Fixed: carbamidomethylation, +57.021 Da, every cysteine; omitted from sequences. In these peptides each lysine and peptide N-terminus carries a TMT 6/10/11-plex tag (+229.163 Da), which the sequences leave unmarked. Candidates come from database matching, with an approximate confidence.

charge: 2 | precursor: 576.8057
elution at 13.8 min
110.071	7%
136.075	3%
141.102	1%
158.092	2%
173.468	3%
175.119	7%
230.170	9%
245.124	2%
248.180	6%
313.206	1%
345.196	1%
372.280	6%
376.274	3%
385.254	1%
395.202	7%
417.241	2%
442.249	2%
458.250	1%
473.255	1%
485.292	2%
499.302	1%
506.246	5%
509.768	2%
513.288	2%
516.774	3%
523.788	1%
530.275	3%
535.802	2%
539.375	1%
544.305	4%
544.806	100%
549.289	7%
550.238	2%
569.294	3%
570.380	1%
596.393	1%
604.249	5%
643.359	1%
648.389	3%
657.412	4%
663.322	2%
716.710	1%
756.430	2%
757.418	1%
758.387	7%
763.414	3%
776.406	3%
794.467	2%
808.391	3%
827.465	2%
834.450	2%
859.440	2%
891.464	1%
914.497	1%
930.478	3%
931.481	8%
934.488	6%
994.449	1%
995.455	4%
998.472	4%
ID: M(ox)ILGCASR - probable
Modified residues: oxidation on M1
Monoisotopic mass: 1151.5994 Da
Matched intensity: 49%
Cleavages seen: 5 of 7
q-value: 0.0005
From protein: Raptor N-terminal CASPase-like domain-containing protein (CTHT_0014610, G0S1S2)
Protein positions: 1478-1485
Organism: Chaetomium thermophilum
Observed mass: 1151.597 Da
What each peak is: 158.092 -> y1-NH3 | 175.119 -> y1 | 230.170 -> cleaved tag | 245.124 -> y2-NH3 | 539.375 -> b3-CH4SO | 544.806 -> precursor-CH4SO(2+) | 550.238 -> y5 | 596.393 -> b4-CH4SO | 663.322 -> y6 | 756.430 -> b5-CH4SO | 776.406 -> y7 | 827.465 -> b6-CH4SO | 891.464 -> b6 | 914.497 -> b7-CH4SO
Another precursor seems to contribute: DAGLGDYGR (2+), giving 395.202 -> y3 | 473.255 -> b3 | 643.359 -> b5 | 758.387 -> b6 | 808.391 -> y8

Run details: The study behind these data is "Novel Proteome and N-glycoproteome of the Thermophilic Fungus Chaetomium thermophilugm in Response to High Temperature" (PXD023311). The sample was prepared from Thermochaetoides thermophila. Conditions of this sample: strain: CGMCC 3.17990; material: mycelium; medium: CCM medium; time: 3 days growth; temperature: 30, 50 and 55 °C mixed in one TMT set; fraction: 7. The protein sample was treated with trypsin for digestion. Spectra were acquired by HCD fragmentation; the instrument was Q Exactive Plus.